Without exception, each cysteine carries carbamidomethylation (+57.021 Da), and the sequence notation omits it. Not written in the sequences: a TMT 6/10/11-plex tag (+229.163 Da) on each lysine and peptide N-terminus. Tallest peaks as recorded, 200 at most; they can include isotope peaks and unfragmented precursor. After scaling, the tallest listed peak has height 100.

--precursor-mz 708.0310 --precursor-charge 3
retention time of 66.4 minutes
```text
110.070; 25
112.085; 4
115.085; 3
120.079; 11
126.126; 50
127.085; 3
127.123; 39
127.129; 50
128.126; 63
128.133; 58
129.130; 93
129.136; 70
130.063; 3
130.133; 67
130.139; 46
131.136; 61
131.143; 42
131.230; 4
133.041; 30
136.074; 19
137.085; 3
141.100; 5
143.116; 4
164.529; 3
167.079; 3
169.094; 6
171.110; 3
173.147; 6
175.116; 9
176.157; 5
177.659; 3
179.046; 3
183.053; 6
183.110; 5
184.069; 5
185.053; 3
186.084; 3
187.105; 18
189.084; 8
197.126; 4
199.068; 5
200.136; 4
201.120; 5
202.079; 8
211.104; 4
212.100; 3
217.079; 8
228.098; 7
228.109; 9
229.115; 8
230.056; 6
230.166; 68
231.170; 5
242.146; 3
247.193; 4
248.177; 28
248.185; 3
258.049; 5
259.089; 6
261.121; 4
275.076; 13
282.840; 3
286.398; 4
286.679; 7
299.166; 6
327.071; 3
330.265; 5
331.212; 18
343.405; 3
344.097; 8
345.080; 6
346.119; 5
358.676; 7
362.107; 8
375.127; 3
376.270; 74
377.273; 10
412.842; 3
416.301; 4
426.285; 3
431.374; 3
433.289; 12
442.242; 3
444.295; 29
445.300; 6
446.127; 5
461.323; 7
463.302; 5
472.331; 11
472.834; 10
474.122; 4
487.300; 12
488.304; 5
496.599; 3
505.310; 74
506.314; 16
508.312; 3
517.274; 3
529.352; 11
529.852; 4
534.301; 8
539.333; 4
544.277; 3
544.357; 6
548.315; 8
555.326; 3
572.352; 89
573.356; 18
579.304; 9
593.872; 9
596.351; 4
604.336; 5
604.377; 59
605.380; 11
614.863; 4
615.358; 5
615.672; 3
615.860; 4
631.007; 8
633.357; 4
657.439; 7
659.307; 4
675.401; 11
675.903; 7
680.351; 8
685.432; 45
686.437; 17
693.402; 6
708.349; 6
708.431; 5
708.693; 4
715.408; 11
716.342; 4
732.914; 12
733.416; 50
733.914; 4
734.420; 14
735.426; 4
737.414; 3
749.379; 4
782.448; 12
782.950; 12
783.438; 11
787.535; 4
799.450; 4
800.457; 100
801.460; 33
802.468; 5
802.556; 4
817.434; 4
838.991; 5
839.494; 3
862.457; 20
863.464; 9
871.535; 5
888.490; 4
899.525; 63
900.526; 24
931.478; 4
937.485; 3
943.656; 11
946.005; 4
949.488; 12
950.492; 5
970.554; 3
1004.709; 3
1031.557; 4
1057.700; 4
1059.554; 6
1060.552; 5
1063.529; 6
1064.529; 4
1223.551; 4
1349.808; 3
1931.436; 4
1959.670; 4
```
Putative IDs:
* TIQLN[Deamidated]VCNSEEVEK, 99%
PTMs: deamidation on N5
Formula: C84[13C]8H154N20[15N]2O32S
Calculated mass: 2121.1029 Da
Matched intensity: 74%
Bonds covered: 13 of 13
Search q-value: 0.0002
Labelled peaks:
- 376.270: y1
- 505.310: y2
- 604.377: y3
- 733.416: y4
- 862.457: y5
- 949.488: y6
- 1063.529: y7
- 1223.551: y8
- 331.212: b1
- 444.295: b2
- 572.352: b3
- 685.432: b4
- 800.457: b5
- 899.525: b6
- 1059.554: b7
- 487.300: y2-18
- 715.408: y4-18
- 931.478: y6-18
- 426.285: b2-18
- 555.326: b3-17
- 782.448: b5-18
- 783.438: b5-17
- 416.301: a2
- 544.357: a3
- 657.439: a4
- 871.535: a6
- 1031.557: a7
- 184.069: internal NS-18
- 189.084: internal SE-28
- 199.068: internal SE-18
- 201.120: internal LN[Deamidated]-28
- 202.079: internal NS
- 217.079: internal SE
- 229.115: internal LN[Deamidated]
- 242.146: internal IQ
- 259.089: internal EE
- 275.076: internal CN
- 344.097: internal CNS-18
- 346.119: internal SEE
- 362.107: internal CNS
- 375.127: internal N[Deamidated]VC
- 133.041: C(cam) immonium
- 230.166: cleaved tag
- 126.126: reporter
- 127.123: reporter
- 127.129: reporter
- 128.126: reporter
- 128.133: reporter
- 129.130: reporter
- 129.136: reporter
- 130.133: reporter
- 130.139: reporter
- 131.136: reporter
- 131.143: reporter
- 231.170: cleaved tag+i
- 377.273: y1+i
- 445.300: b2+i
- 488.304: y2-18+i
- 506.314: y2+i
- 573.356: b3+i
- 605.380: y3+i
- 686.437: b4+i
- 734.420: y4+i
- 735.426: y4+2i
- 801.460: b5+i
- 802.468: b5+2i
- 863.464: y5+i
- 900.526: b6+i
- 950.492: y6+i
- 1060.552: b7+i
- 1064.529: y7+i

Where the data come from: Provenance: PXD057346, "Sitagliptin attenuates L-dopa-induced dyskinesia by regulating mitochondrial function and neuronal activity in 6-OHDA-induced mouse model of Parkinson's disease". Source species: Mus musculus. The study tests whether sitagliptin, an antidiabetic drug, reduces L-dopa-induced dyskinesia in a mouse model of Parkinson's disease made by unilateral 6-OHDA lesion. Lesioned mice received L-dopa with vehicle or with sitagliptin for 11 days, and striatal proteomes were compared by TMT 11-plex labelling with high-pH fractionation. Sample conditions: run type: fraction series; material: striatum; mixed conditions: vehicle + L-dopa and sitagliptin + L-dopa; fraction: fraction 07. The proteins were cleaved with trypsin. Spectra were recorded on Orbitrap Exploris 240 using HCD fragmentation.